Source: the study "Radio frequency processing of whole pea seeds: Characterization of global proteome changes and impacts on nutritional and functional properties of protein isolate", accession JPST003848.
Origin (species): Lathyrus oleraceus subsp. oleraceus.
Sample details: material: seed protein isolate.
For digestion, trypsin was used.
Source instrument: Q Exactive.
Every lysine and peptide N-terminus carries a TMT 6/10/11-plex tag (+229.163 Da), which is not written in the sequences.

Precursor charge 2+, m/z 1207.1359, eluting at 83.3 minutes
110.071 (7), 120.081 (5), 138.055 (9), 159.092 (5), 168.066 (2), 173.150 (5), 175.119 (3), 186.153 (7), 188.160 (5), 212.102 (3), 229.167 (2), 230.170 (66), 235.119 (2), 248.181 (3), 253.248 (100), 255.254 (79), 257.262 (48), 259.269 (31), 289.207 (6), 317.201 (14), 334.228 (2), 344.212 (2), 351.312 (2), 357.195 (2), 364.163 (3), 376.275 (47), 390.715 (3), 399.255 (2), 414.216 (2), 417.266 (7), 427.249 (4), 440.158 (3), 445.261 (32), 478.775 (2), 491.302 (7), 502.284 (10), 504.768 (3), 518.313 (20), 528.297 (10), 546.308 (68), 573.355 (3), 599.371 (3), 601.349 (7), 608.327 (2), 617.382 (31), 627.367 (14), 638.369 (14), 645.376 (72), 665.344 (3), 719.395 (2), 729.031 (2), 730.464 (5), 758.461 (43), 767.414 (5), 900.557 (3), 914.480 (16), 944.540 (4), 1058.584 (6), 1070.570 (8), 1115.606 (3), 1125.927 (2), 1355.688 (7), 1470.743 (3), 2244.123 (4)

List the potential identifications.
1. SQTVIWNGPMGVFEFDK (confidence 99%)

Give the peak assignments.
- y1, 376.275
- y2, 491.302
- y3, 638.369
- y4, 767.414
- y5, 914.480
- y7, 1070.570
- y10, 1355.688
- b1, 317.201
- b2, 445.261
- b3, 546.308
- b4, 645.376
- b5, 758.461
- b6, 944.540
- b7, 1058.584
- b8, 1115.606
- b2-H2O, 427.249
- b3-H2O, 528.297
- b4-H2O, 627.367
- a1, 289.207
- a2, 417.266
- a3, 518.313
- a4, 617.382
- a5, 730.464
- int IWN, 414.216
- imm(F), 120.081
- imm(W), 159.092
- cleaved tag, 230.170

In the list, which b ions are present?
b1, b2, b3, b4, b5, b6, b7 and b8.

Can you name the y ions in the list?
y1, y2, y3, y4, y5, y7 and y10.

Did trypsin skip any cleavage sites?
No missed cleavages.

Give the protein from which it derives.
Phosphoglycerate kinase (KIW84_010284, A0A9D5BBA5, Pisum sativum), residues 409 to 425.